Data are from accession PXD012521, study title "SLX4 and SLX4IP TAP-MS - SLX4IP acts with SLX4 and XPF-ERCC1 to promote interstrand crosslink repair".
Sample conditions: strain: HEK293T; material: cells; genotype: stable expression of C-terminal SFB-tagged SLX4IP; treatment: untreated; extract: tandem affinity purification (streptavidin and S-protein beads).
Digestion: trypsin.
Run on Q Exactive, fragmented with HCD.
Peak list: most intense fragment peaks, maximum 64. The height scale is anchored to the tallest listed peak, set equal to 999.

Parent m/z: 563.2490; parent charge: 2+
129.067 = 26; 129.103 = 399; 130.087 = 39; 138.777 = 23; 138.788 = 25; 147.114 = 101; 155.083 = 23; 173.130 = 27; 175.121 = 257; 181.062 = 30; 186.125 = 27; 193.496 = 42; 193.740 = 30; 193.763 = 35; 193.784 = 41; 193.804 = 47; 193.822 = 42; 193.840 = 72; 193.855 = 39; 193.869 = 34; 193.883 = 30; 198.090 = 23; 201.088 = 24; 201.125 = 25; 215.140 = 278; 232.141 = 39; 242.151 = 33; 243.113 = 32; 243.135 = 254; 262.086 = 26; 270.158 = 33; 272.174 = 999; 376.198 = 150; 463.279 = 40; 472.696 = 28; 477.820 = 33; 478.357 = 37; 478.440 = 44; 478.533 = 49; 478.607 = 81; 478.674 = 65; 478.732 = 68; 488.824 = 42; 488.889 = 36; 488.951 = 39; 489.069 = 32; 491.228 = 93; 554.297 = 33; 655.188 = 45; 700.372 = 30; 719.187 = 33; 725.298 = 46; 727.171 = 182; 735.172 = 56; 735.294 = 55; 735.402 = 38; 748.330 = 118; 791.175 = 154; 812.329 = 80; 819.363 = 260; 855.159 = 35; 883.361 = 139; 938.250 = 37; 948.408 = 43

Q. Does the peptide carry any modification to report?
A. Yes. Present: oxidation on M6.

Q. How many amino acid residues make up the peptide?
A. Residue count: 11.

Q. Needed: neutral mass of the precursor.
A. 1124.483 Da, which is the difference m/z − 1.00728 multiplied by 2.

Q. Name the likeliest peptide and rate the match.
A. IEASSM(ox)DGSGR [0.99]

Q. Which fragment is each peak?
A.
- 215.140: a2
- 819.363: y9-CH4SO
- 175.121: y1
- 243.135: b2
- 376.198: y4
- 883.361: y9
- 748.330: y8-CH4SO
- 491.228: y5
- 812.329: y8
- 725.298: y7
- 948.408: y10-CH4SO
- 232.141: y2

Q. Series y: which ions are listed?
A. y1, y2, y4, y5, y7, y8 and y9.

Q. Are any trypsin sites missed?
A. None present.

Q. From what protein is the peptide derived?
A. Low-density lipoprotein receptor-related protein 4 (LRP4, O75096), residues 579 to 589.